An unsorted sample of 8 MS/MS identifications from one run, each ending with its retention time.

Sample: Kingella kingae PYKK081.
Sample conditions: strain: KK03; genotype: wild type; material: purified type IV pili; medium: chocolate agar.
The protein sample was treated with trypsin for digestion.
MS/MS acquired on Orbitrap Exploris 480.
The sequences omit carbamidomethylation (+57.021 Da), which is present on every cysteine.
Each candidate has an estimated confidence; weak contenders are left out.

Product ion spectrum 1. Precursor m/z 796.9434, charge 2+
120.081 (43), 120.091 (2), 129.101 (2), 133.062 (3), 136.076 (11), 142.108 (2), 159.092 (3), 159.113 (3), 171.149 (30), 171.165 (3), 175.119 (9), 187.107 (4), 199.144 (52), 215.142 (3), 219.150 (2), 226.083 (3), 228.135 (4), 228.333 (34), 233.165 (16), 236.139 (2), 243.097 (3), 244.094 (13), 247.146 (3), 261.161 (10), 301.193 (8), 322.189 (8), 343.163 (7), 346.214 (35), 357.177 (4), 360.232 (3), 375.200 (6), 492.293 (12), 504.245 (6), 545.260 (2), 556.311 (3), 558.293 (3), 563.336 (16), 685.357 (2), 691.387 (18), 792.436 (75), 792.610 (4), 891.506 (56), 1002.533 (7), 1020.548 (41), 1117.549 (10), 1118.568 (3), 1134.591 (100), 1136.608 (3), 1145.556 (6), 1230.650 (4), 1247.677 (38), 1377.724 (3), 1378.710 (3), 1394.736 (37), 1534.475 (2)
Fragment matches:
mz,ion
175.119,y1+ +R
322.189,y2+ +F
492.293,y4+ +GI
563.336,y5+ +A
691.387,y6+ +Q
792.436,y7+ +T
891.506,y8+ +V
1020.548,y9+ +E
1134.591,y10+ +N
1247.677,y11+ +L
1394.736,y12+ +F
199.144,b2+ +VV
346.214,b3+ +F
1002.533,y9-H2O+
1230.650,y11-NH3+
1377.724,y12-NH3+
556.311,b5-NH3+
685.357,b6-NH3+
171.149,a2+
219.150,internal VF-CO
226.083,internal NE-H2O
228.135,internal LN
233.165,internal FL-CO
244.094,internal NE
247.146,internal VF
261.161,internal FL
343.163,internal NEV
357.177,internal LNE
375.200,internal FLN
504.245,internal FLNE
120.081,imm(F)
What it could be:
#1 VVFLNEVTQAGIFR: confident
Eluted at 88.6 min

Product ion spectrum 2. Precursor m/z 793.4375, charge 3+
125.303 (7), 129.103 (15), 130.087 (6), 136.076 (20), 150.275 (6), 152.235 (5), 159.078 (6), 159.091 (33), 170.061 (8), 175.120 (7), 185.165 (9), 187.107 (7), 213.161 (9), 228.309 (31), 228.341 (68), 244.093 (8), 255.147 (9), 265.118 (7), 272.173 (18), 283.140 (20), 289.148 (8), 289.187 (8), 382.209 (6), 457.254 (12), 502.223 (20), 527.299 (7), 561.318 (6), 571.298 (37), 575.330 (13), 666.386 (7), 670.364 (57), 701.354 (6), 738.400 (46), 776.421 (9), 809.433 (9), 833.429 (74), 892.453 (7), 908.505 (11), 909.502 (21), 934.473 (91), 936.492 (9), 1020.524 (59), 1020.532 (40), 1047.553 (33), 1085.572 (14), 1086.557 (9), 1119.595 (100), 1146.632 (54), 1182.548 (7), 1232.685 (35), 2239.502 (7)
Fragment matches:
mz,ion
175.120,y1+ +R
272.173,y2+ +P
457.254,y4+ +GQ
571.298,y5+ +N
670.364,y6+ +V
833.429,y7+ +Y
934.473,y8+ +T
1047.553,y9+ +L
1146.632,y10+ +V
575.330,b5+
738.400,b6+ +Y
892.453,b8+ +PG
1020.524,b9+ +Q
1119.595,b10+ +V
1232.685,b11+ +L
666.386,b12++ +V
255.147,y2-NH3+
185.165,internal VL-CO
213.161,internal VL
265.118,internal TY
283.140,internal PGQ
382.209,internal PGQV
527.299,internal HLIY
136.076,imm(Y)
What it could be:
#1 NPHLIYPGQVLVLTYVNGQPR: confident
Eluted at 86.0 min

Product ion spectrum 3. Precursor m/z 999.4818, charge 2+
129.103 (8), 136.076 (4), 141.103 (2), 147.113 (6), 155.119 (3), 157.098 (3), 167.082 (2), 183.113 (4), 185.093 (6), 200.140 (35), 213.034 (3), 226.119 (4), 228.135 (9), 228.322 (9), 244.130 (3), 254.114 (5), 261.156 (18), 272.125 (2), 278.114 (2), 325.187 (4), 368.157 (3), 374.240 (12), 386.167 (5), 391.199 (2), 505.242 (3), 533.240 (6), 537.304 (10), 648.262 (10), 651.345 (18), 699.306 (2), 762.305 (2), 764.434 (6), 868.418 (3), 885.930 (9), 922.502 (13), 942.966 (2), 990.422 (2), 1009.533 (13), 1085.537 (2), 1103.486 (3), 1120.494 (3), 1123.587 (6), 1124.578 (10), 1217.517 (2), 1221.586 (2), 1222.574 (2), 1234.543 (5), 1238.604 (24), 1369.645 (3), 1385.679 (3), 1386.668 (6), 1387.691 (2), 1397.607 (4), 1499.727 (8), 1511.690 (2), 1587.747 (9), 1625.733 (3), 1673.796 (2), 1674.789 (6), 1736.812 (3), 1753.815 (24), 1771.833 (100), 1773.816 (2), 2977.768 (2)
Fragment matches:
mz,ion
147.113,y1+ +K
261.156,y2+ +N
374.240,y3+ +L
537.304,y4+ +Y
651.345,y5+ +N
764.434,y6+ +I
922.502,y8+ +GT
1009.533,y9+ +S
1123.587,y10+ +N
1238.604,y11+ +D
1385.679,y12+ +F
1499.727,y13+ +N
1673.796,y15+ +SS
885.930,y16++ +P
228.135,b2+ +NL
325.187,b3+ +P
1234.543,b12+
129.103,y1-H2O+
244.130,y2-NH3+
1221.586,y11-NH3+
1753.815,y16-NH3+
1217.517,b12-NH3+
200.140,a2+
157.098,internal PS-CO
167.082,internal PS-H2O
185.093,internal PS
254.114,internal PSS-H2O
272.125,internal PSS
278.114,internal NY
386.167,internal PSSN
391.199,internal INY
505.242,internal NYLN
533.240,internal PSSNF
648.262,internal PSSNFD
136.076,imm(Y)
What it could be:
#1 NLPSSNFDNSGTINYLNK: confident
Eluted at 73.9 min

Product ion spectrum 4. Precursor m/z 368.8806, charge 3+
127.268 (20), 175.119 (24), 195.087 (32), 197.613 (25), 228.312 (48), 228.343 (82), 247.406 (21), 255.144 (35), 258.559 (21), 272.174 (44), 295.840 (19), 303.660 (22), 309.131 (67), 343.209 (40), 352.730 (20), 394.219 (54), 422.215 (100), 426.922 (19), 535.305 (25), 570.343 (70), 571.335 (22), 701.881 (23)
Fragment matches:
mz,ion
175.119,y1+ +R
272.174,y2+ +P
343.209,y3+ +A
570.343,y5+ +NI
195.087,b2+ +HG
309.131,b3+ +N
422.215,b4+ +I
535.305,b5+ +I
255.144,y2-NH3+
394.219,a4+
What it could be:
#1 HGNIINIAPR: confident
Eluted at 44.1 min

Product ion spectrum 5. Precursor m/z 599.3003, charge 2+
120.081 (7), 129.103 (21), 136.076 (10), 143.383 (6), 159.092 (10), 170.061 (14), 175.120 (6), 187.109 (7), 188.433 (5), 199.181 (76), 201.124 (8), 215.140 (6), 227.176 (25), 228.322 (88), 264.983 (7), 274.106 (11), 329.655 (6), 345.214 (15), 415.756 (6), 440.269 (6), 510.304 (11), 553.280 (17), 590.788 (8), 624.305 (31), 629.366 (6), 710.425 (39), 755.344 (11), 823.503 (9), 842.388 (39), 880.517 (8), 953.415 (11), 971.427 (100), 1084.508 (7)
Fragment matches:
mz,ion
175.120,y1+ +R
553.280,y5+
624.305,y6+ +A
755.344,y7+ +M
842.388,y8+ +S
971.427,y9+ +E
1084.508,y10+ +I
227.176,b2+ +LI
953.415,y9-H2O+
199.181,a2+
590.788,precursor-NH3++
120.081,imm(F)
What it could be:
#1 LIESMASFGSR: confident
Eluted at 66.3 min

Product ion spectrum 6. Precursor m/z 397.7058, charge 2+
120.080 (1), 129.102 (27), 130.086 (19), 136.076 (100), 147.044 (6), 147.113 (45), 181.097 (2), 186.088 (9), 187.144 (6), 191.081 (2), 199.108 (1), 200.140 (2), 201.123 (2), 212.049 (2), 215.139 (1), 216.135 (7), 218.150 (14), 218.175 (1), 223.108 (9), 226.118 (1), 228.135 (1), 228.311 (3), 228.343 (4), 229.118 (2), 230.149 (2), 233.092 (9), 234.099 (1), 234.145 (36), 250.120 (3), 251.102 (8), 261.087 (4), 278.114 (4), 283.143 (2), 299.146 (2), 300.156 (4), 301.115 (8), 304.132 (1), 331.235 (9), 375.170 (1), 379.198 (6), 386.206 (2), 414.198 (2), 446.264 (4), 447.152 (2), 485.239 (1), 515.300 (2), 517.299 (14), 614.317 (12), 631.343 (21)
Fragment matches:
mz,ion
147.113,y1+ +K
218.150,y2+ +A
331.235,y3+ +I
446.264,y4+ +D
517.299,y5+ +A
631.343,y6+ +N
278.114,b2+ +YN
129.102,y1-H2O+
130.086,y1-NH3+
200.140,y2-H2O+
201.123,y2-NH3+
614.317,y6-NH3+
261.087,b2-NH3+
447.152,b4-NH3+
250.120,a2+
186.088,internal NA
229.118,internal DI
300.156,internal ADI
301.115,internal NAD
414.198,internal NADI
136.076,imm(Y)
What it could be:
#1 YNADIAK: confident
Eluted at 27.3 min

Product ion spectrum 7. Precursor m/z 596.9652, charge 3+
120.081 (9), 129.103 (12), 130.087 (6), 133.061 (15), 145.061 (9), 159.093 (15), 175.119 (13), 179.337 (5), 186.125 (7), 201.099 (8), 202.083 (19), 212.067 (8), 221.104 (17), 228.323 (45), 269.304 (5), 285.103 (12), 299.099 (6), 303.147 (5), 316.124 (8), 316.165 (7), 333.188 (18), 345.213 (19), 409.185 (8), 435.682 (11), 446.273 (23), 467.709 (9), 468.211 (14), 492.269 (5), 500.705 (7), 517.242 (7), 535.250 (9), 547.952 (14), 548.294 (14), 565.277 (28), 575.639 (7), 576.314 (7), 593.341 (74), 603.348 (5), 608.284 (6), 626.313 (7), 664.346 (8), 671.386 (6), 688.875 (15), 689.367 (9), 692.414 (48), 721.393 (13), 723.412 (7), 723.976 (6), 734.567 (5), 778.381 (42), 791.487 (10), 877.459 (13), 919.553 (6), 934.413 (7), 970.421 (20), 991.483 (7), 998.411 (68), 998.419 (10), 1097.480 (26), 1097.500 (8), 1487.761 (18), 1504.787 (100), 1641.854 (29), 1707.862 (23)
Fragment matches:
mz,ion
175.119,y1+ +R
333.188,y3+ +TG
446.273,y4+ +I
593.341,y5+ +F
692.414,y6+ +V
791.487,y7+ +V
919.553,y8+ +Q
688.875,y12++
1504.787,y13+ +Q
1641.854,y14+ +H
547.952,y14+++
285.103,b2+ +M[Oxidation]H
435.682,b7++
998.411,b8+ +Q
1097.480,b9+ +V
316.165,y3-NH3+
576.314,y5-NH3+
1487.761,y13-NH3+
221.104,b2-CH4SO+
934.413,b8-CH4SO+
970.421,a8+
120.081,imm(F)
What it could be:
#1 M[Oxidation]HQERGDQVVFITGR: confident
Eluted at 42.2 min

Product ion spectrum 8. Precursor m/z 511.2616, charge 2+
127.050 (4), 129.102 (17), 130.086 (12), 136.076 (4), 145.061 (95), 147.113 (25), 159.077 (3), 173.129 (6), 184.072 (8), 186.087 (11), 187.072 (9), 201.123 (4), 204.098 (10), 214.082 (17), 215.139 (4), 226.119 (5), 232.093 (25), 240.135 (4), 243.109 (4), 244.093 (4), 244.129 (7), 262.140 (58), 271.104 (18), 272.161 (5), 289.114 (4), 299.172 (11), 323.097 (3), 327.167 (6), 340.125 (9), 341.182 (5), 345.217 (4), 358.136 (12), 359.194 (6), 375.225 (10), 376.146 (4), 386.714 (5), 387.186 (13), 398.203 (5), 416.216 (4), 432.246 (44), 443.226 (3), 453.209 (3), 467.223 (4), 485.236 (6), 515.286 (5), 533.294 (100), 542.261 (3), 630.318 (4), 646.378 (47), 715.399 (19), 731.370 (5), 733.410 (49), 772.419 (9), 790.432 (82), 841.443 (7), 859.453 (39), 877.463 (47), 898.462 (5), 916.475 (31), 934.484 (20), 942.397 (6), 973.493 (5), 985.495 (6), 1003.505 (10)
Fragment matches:
mz,ion
147.113,y1+ +K
262.140,y2+ +D
375.225,y3+ +I
432.246,y4+ +G
533.294,y5+ +T
646.378,y6+ +I
733.410,y7+ +S
790.432,y8+ +G
877.463,y9+ +S
934.484,y10+ +G
145.061,b2+ +SG
232.093,b3+ +S
289.114,b4+ +G
376.146,b5+ +S
129.102,y1-H2O+
130.086,y1-NH3+
244.129,y2-H2O+
515.286,y5-H2O+
715.399,y7-H2O+
772.419,y8-H2O+
386.714,y8-H2O++
859.453,y9-H2O+
916.475,y10-H2O+
127.050,b2-H2O+
214.082,b3-H2O+
271.104,b4-H2O+
358.136,b5-H2O+
204.098,a3+
159.077,internal TG
173.129,internal SI-CO
201.123,internal SI
215.139,internal IT
272.161,internal ITG
359.194,internal GSIT
387.186,internal TGID
What it could be:
#1 SGSGSITGIDK: confident
Eluted at 32.9 min